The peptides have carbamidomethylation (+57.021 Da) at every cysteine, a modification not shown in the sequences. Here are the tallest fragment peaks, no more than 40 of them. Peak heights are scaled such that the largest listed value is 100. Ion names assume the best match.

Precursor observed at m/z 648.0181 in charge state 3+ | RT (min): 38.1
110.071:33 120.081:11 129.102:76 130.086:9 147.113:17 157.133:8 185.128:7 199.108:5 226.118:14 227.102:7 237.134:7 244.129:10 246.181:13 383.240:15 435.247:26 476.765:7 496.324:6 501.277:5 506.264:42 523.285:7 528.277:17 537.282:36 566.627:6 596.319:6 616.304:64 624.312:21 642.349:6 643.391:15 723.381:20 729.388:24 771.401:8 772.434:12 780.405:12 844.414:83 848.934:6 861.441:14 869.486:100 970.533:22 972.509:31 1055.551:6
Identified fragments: 110.07 -> imm H | 120.08 -> imm F | 129.10 -> y1-H2O | 130.09 -> y1-NH3 | 147.11 -> y1 | 199.11 -> int(TP) | 227.10 -> int(PE) | 237.13 -> int(HV) | 244.13 -> int(DK) | 246.18 -> y2 | 383.24 -> y3 | 435.25 -> y7^2 | 476.77 -> y8-H2O^2 | 496.32 -> y4 | 501.28 -> b5 | 528.28 -> b10-H2O^2 | 537.28 -> b10^2 | 616.30 -> b6 | 624.31 -> int(PEFLH) | 643.39 -> y5 | 723.38 -> int(PEFLHV) | 729.39 -> b7 | 771.40 -> b14-H2O^2 | 772.43 -> y6 | 780.41 -> b14^2 | 844.41 -> b8 | 848.93 -> b15^2 | 869.49 -> y7 | 970.53 -> y8 | 972.51 -> b9 | 1055.55 -> b10-H2O
Likeliest peptide: GRSSLDLDKTPEFLHVK
Conf.: firm, 99%
Matched intensity: 87% | Backbone bonds with an ion: 12 of 16 | From protein: Nebulette (NEBL, O76041) | Residues: 385-401 | Protein's organism: Homo sapiens

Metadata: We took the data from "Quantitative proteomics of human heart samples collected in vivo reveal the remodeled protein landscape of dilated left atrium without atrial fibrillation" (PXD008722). The sample was sourced from Homo sapiens. Sample conditions: material: right atrium biopsy; clinical group: mitral valve regurgitation; fraction: 10. Digestion protease: trypsin. MS/MS on Q Exactive, fragmentation by HCD.